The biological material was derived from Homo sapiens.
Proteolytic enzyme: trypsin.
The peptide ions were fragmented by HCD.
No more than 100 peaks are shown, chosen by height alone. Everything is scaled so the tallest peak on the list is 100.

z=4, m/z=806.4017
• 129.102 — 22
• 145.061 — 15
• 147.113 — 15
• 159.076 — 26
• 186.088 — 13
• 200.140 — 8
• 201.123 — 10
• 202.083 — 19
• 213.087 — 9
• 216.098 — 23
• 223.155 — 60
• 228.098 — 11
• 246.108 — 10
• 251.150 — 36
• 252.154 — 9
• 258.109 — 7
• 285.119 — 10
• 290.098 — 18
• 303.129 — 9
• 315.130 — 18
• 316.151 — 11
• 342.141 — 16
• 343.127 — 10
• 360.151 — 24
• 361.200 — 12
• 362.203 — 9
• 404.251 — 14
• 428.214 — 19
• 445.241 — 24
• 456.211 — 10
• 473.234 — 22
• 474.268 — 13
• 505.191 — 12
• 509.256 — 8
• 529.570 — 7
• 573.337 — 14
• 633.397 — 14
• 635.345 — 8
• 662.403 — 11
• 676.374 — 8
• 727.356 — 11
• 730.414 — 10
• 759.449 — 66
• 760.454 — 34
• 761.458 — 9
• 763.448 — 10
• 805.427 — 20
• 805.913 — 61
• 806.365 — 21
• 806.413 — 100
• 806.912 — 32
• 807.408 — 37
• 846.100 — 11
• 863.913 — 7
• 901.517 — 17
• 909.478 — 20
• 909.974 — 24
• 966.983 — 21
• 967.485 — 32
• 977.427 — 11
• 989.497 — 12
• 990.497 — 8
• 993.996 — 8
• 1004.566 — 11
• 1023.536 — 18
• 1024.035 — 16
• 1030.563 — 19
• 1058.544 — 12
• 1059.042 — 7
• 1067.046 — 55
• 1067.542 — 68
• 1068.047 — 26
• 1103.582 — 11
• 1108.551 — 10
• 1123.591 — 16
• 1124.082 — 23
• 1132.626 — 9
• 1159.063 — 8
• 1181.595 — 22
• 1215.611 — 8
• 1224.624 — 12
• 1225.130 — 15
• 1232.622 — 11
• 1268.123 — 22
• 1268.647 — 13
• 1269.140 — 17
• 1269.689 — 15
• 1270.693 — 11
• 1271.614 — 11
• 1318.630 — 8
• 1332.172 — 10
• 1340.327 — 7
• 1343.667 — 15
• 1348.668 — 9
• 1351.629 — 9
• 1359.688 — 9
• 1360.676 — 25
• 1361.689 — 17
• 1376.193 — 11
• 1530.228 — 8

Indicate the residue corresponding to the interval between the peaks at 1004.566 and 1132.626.
gap=128.060; residue=glutamine (Q); residue mass=128.059

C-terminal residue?
K, lysine.

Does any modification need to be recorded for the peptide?
No, there is none to report.

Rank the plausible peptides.
- TGSNISGASSDISLDEQYKHQLEETKKEK - almost certain, 99%

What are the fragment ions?
129.102 (y1-H2O) | 147.113 (y1) | 159.076 (b2) | 216.098 (internal SGA) | 228.098 (b3-H2O) | 246.108 (b3) | 290.098 (internal SSD) | 303.129 (internal SGAS) | 316.151 (internal SDI) | 342.141 (b4-H2O) | 343.127 (b4-NH3) | 360.151 (b4) | 404.251 (y3) | 445.241 (a5) | 456.211 (b5-NH3) | 473.234 (b5) | 633.397 (y5) | 635.345 (y10++) | 909.478 (y14++) | 909.974 (y14++ 13C) | 966.983 (y15++) | 967.485 (y15++ 13C) | 977.427 (b11) | 1004.566 (y8) | 1023.536 (y16++) | 1024.035 (y16++ 13C) | 1058.544 (y17-NH3++) | 1059.042 (y17-NH3++ 13C) | 1067.046 (y17++) | 1067.542 (y17++ 13C) | 1068.047 (y17++ 13C2) | 1123.591 (y18++) | 1132.626 (y9) | 1215.611 (y20-H2O++) | 1224.624 (y20++) | 1225.130 (y20++ 13C) | 1268.123 (y21++) | 1269.689 (y10) | 1270.693 (y10 13C) | 1332.172 (y23++) | 1530.228 (b28-NH3++)

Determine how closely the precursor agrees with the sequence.
The calculated m/z comes out at 806.3995, for an error of +2.8 ppm.